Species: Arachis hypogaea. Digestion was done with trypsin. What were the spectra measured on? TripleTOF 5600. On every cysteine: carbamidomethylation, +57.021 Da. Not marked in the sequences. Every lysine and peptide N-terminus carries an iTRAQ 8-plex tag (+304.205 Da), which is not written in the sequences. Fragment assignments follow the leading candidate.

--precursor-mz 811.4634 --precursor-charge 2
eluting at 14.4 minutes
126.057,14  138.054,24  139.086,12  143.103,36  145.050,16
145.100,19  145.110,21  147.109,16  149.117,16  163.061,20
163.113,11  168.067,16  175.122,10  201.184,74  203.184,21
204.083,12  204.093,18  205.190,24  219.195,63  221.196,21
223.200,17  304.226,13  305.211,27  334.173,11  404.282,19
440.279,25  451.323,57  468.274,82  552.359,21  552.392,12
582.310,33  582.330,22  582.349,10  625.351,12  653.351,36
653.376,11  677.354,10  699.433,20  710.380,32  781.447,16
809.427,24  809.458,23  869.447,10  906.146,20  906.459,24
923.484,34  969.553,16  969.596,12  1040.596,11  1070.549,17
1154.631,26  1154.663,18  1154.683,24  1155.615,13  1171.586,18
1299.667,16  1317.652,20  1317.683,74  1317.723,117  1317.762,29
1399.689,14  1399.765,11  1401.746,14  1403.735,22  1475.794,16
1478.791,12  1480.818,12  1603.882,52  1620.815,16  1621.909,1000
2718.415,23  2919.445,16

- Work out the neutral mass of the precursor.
  First m/z − 1.00728, then × 2: 1620.912 Da.

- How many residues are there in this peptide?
  It contains 9 residues.

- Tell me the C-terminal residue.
  Lysine (K)

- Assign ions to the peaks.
  451.323 → y1 +K
552.359 → y2 +T
699.433 → y3 +F
969.553 → y6 +GVN
1040.596 → y7 +A
1154.663 → y8 +N
468.274 → b1 +Y
582.310 → b2 +N
653.351 → b3 +A
710.380 → b4 +G
809.458 → b5 +V
923.484 → b6 +N
1070.549 → b7 +F
1171.586 → b8 +T
906.459 → b6-17
440.279 → a1
625.351 → a3
781.447 → a5
1621.909 → parent
305.211 → tag ion

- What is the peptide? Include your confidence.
  YNAGVNFTK
Match confidence: firm, 99%

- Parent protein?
  Mitochondrial outer membrane protein porin (Ahy_B10g105436, A0A444X7Z4), residues 223 to 231 (not unique: other genes encoding it, 3).

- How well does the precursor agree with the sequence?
  m/z (calc) = 811.4615; error = +2.3 ppm.